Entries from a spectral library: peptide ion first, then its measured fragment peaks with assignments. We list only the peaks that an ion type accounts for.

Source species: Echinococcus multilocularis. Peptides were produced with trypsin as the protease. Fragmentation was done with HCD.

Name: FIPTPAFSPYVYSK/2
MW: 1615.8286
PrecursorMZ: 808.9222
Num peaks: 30
120.081 910 imm(F)
129.102 238 y1-H2O
136.076 359 imm(Y)
141.102 548 int. PA-CO
147.112 187 y1
169.097 864 int. PA
171.113 951 int. PT-CO
181.097 214 int. PT-H2O
199.108 786 int. PT
233.165 999 a2
234.144 246 y2
261.123 107 int. PY
261.159 215 b2
316.166 296 int. PAF
348.154 101 int. SPY
360.191 131 int. PYV
397.209 409 y3
403.197 280 int. PAFS
447.222 109 int. SPYV
496.282 171 y4
579.796 620 y10^2
601.302 95 int. PTPAFS
610.285 107 int. PYVYS
663.314 145 int. PAFSPY
756.392 878 y6
843.426 637 y7
990.494 811 y8
1061.530 499 y9
1158.583 971 y10
1356.687 146 y12
Chance of being right: 99%

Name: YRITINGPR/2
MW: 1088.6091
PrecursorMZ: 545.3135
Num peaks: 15
86.097 722 imm(L/I)
112.087 133 imm(R-NH3)
136.076 999 imm(Y)
158.092 119 y1-NH3
175.119 365 y1
255.146 139 y2-NH3
303.145 411 b2-NH3
312.167 106 y3-NH3
320.172 139 b2
443.237 94 y4
536.802 213 p-NH3^2
657.369 208 y6
761.429 83 b6
770.454 353 y7
818.453 100 b7
Chance of being right: 99%

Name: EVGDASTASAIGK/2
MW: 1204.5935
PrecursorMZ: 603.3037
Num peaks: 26
84.045 81 imm(E-H2O)
84.081 163 imm(K-NH3)
86.097 180 imm(L/I)
102.055 91 a1
129.102 299 y1-H2O
130.087 102 y1-NH3
147.113 156 y1
157.097 107 int. VG
173.056 72 int. GD
186.124 65 y2-H2O
201.123 999 a2
204.134 369 y2
211.108 325 b2-H2O
229.118 142 b2
244.093 69 int. GDA
268.130 70 b3-H2O
317.217 165 y3
383.156 355 b4-H2O
388.256 100 y4
454.195 95 b5-H2O
475.287 154 y5
546.325 130 y6
647.376 176 y7
734.411 308 y8
805.443 158 y9
977.490 252 y11
Chance of being right: 99%

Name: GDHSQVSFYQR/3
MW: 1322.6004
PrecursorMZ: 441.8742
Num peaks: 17
101.072 148 imm(Q)
110.072 999 imm(H)
120.081 781 imm(F)
136.076 684 imm(Y)
175.119 703 y1
286.150 234 y2-NH3
292.130 137 int. YQ
298.643 162 y4-NH3^2
303.177 291 y2
310.115 199 b3
379.136 116 b4-H2O
397.148 124 b4
466.240 749 y3
507.196 204 b5-H2O
525.207 244 b5
613.310 701 y4
700.338 543 y5
Chance of being right: 99%